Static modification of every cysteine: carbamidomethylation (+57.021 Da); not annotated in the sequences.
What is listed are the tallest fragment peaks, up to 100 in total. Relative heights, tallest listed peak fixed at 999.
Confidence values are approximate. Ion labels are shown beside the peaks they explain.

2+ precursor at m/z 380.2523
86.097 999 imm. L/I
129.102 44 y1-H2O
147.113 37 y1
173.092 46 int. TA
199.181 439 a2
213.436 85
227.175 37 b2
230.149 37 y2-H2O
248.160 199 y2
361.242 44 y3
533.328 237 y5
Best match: LLTALTK
Probability correct: 99%
Chemical formula: C35H66N8O10; Precursor error: -0.2 ppm; Intensity explained: 96%; Cleavages seen: 4 of 6; Observed mass: 758.490 Da; Order not fixed by the main ion series: T3-A4

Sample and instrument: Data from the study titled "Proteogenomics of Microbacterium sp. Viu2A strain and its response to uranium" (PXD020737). Sample origin: Microbacterium sp. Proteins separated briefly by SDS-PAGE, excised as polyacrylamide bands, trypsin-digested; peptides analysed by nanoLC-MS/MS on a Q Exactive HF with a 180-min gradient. Sample details: strain: Viu2A. enzyme=trypsin. Instrument for these spectra: Q Exactive HF.